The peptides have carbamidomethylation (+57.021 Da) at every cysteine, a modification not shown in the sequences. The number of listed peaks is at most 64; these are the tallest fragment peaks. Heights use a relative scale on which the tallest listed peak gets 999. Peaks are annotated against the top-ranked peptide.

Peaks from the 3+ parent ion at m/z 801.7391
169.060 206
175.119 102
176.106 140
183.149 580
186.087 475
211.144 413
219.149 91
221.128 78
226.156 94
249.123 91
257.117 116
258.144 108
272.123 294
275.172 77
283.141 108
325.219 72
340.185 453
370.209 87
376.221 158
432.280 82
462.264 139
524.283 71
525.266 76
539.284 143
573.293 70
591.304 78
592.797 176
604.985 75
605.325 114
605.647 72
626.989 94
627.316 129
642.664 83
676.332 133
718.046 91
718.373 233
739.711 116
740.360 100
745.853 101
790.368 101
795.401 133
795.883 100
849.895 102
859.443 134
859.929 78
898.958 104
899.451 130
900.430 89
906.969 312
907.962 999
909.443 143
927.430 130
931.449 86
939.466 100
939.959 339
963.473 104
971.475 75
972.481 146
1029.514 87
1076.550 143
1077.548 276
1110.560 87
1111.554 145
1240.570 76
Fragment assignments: {"y1+": 175.119, "y4+": 462.264, "y5+": 591.304, "y16++": 939.959, "b2+": 186.087, "b3+": 283.141, "b5+": 525.266, "b17++": 971.475, "y5-H2O+": 573.293, "y7-NH3+": 859.443, "y10-NH3+": 1110.560, "y16-NH3++": 931.449, "b2-NH3+": 169.060}
ID: GQPLEP[+15.9949]KVYTM[+15.9949]GPPREELSSR
Conf.: long shot
Other possibilities: GQPLEPKVYTM[+15.9949]GPP[+15.9949]REELSSR, long shot; GQPLEPKVYTM[+15.9949]GP[+15.9949]PREELSSR, long shot
Too few site-determining ions to place the modification firmly.
Observed mass: 2402.195 Da

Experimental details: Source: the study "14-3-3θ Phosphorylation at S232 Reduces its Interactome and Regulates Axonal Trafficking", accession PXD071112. The sample under study is from Mus musculus. Experimental condition: material: cerebral cortex; genotype: Cre control; sex: male; time: 3 months of age; extract: anti-14-3-3θ immunoprecipitation. Digestion was done with trypsin. Measured on LTQ Orbitrap Velos (HCD).